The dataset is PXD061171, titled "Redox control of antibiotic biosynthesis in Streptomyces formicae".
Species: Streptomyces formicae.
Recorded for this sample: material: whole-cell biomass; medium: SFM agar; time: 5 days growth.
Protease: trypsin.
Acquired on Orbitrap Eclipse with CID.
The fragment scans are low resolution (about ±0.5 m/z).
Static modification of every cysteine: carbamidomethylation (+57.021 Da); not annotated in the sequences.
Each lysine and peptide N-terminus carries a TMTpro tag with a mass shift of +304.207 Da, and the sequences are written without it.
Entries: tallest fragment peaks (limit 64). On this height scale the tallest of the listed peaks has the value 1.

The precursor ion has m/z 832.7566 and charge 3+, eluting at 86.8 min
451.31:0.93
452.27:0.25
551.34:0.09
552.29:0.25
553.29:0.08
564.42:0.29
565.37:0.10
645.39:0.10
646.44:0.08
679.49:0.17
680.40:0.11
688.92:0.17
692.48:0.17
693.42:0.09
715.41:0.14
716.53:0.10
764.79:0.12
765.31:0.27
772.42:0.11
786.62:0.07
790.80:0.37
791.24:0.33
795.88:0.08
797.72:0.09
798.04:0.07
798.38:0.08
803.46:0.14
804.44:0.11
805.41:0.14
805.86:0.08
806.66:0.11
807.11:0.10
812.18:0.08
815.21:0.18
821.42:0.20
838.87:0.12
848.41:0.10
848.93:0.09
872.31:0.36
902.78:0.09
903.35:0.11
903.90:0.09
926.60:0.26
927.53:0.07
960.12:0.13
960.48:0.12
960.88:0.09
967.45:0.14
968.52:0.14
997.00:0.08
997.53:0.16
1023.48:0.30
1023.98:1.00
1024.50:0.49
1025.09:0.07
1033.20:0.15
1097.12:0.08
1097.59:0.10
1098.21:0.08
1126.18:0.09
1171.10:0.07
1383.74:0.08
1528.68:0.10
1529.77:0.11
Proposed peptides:
- FVQGNFDDDDAFEQLK [0.99]
Chemical formula: C100[13C]14H168N22[15N]4O36; Theoretical neutral mass: 2495.2466 Da; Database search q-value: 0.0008; Observed mass: 2495.248 Da; Residues whose order the peaks leave open: F1-V2, G4-F6, D7-A11
Explained peaks: 451.31 y1; 551.34 b2; 564.42 y2; 565.37 y2+i; 679.49 b3; 692.48 y3; 693.42 y3+i; 765.31 b11^2; 803.46 y4-H2O; 821.42 y4; 838.87 b12^2; 903.35 b13^2; 968.52 y5; 997.53 b6; 1023.48 b15^2 or y15^2; 1528.68 b11; 1529.77 b11+i